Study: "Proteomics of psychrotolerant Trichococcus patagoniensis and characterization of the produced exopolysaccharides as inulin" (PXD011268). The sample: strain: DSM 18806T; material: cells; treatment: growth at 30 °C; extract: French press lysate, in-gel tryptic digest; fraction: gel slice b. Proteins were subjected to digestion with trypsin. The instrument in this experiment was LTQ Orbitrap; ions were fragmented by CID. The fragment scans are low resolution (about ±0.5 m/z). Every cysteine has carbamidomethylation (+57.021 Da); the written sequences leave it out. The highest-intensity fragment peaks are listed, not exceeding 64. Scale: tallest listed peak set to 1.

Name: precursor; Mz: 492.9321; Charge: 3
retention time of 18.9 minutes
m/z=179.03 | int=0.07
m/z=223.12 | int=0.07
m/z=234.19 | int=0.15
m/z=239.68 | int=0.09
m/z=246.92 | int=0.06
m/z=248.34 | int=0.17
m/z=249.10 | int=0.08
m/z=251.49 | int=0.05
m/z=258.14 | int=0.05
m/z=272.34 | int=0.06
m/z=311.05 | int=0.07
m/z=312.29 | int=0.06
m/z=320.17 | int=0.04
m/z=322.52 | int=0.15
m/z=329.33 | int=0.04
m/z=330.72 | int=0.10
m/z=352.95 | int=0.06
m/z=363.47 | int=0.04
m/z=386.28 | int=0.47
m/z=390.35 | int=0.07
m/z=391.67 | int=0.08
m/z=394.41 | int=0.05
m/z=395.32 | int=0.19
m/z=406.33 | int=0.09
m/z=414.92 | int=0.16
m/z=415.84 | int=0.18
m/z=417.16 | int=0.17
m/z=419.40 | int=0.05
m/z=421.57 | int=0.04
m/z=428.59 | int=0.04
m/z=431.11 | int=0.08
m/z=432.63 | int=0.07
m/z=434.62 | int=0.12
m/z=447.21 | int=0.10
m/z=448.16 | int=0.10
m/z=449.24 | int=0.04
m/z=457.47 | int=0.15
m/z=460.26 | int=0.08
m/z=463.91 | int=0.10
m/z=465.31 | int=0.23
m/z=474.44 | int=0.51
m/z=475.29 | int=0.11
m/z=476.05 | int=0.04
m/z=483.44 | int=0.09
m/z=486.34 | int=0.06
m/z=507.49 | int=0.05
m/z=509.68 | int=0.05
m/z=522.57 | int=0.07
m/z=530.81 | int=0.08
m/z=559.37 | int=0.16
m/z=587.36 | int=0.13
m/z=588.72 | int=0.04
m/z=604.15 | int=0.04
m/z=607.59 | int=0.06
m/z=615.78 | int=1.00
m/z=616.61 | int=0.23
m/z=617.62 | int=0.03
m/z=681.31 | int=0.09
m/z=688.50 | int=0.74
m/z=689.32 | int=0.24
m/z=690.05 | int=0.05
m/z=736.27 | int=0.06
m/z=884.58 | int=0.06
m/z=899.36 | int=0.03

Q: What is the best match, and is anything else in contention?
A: VFIGRDEKDLER, 99%

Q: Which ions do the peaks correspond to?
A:
330.72 y5++
395.32 y6++
417.16 y3 or b4
559.37 y9++
587.36 b10++
615.78 y10++
688.50 b6

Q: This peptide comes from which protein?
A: D-aspartate ligase (C8U37_101106, A0A2T5IR18), residues 177 to 188.

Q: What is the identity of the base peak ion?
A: Peak m/z 615.78 -> y10++: the last 10 residues (IGRDEKDLER), charge 2+.